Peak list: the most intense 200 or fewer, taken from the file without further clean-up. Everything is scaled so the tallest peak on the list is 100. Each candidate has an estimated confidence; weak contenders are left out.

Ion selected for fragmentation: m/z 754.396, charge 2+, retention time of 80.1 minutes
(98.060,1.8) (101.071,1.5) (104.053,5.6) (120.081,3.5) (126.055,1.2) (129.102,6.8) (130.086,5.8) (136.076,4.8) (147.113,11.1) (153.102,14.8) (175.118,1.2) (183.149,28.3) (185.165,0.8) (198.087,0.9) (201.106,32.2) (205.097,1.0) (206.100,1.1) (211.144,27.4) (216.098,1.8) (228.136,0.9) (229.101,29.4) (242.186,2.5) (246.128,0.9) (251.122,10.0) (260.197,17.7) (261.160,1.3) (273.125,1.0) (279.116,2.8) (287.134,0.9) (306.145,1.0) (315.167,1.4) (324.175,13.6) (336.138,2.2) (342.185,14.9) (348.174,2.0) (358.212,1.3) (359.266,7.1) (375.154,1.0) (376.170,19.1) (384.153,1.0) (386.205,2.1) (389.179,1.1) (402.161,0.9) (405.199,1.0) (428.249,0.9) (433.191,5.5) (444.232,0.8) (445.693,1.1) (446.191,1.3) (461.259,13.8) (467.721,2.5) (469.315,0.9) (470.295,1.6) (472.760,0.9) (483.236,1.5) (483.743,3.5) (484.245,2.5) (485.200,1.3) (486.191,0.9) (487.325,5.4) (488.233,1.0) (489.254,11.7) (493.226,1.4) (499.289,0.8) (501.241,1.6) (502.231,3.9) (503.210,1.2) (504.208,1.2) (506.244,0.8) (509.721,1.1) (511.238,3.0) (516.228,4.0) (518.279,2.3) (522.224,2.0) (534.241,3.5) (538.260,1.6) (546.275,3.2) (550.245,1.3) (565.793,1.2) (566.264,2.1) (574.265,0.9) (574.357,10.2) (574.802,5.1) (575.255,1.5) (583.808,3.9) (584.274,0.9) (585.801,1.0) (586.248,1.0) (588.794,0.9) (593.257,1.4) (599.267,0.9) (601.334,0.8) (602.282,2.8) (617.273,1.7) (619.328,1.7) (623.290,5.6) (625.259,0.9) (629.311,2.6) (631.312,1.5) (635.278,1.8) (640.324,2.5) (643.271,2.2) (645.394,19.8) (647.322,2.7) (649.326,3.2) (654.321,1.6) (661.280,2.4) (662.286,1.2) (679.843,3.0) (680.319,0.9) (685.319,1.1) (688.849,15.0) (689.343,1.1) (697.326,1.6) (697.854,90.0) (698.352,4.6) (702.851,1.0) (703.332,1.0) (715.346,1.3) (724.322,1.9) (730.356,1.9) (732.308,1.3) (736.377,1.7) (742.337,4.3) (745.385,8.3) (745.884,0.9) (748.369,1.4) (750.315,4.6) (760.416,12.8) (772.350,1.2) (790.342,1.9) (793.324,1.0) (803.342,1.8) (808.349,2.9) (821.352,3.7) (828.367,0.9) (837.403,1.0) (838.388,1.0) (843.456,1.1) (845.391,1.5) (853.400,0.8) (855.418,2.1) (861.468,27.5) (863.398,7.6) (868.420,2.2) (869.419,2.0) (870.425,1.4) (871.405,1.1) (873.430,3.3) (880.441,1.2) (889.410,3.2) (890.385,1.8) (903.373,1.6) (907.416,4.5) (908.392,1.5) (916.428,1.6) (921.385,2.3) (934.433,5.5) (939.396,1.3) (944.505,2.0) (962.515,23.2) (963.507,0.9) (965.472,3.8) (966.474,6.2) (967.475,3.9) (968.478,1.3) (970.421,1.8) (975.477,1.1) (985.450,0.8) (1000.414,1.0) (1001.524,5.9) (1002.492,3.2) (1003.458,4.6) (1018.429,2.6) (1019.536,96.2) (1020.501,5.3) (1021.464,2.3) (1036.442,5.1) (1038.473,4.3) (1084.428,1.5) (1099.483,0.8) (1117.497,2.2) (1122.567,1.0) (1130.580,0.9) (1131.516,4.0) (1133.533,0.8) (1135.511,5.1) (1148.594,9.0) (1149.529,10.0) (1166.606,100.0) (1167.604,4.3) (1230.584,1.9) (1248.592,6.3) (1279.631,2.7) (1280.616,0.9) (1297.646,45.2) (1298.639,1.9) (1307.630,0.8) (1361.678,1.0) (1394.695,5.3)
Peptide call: LPMFGTTDASQVLK
Assignment confidence: confident
Other candidates: n/a
Mods: none
Molecular formula: C67H110N16O21S
Theoretical neutral mass: 1506.7752 Da
Peak identities: 147.11: y1 | 260.20: y2 | 359.27: y3 | 487.33: y4 | 574.36: y5 | 645.39: y6 | 760.42: y7 | 861.47: y8 | 962.52: y9 | 1019.54: y10 | 1166.61: y11 | 583.81: y11 2+ | 1297.65: y12 | 649.33: y12 2+ | 1394.70: y13 | 697.85: y13 2+ | 211.14: b2 | 342.19: b3 | 489.25: b4 | 546.28: b5 | 647.32: b6 | 748.37: b7 | 863.40: b8 | 934.43: b9 | 1021.46: b10 | 1149.53: b11 | 1248.59: b12 | 1361.68: b13 | 129.10: y1-H2O | 130.09: y1-NH3 | 242.19: y2-H2O | 469.32: y4-H2O | 470.30: y4-NH3 | 843.46: y8-H2O | 944.51: y9-H2O | 472.76: y9-H2O 2+ | 1001.52: y10-H2O | 1148.59: y11-H2O | 574.80: y11-H2O 2+ | 1279.63: y12-H2O | 1280.62: y12-NH3 | 640.32: y12-H2O 2+ | 688.85: y13-H2O 2+ | 324.18: b3-H2O | 629.31: b6-H2O | 730.36: b7-H2O | 845.39: b8-H2O | 916.43: b9-H2O | 1003.46: b10-H2O | 1131.52: b11-H2O | 1230.58: b12-H2O | 183.15: a2 | 461.26: a4 | 518.28: a5 | 619.33: a6 | 745.39: precursor-H2O 2+ | 198.09: internal SQ-H2O | 201.11: internal PM-CO | 205.10: internal FG | 216.10: internal SQ | 228.14: internal QV | 229.10: internal PM | 251.12: internal MF-CO | 279.12: internal MF | 287.13: internal ASQ | 306.15: internal FGT | 315.17: internal SQV | 336.14: internal MFG | 375.15: internal GTTD | 376.17: internal PMF | 386.21: internal ASQV | 402.16: internal DASQ | 428.25: internal SQVL | 433.19: internal PMFG | 534.24: internal PMFGT | 101.07: Imm-Q | 104.05: Imm-M | 120.08: Imm-F | 698.35: y13 2+ 13C | 745.88: precursor-H2O 2+ 13C | 1167.60: y11 13C | 1298.64: y12 13C

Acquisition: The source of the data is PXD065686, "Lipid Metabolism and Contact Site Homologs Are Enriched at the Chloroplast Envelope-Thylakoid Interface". Source organism: Lathyrus oleraceus. Conditions of this sample: material: chloroplast membrane fraction; extract: sucrose gradient membrane fraction, in-gel tryptic digest. Enzyme used for proteolysis: trypsin. Spectra were acquired on Orbitrap Eclipse.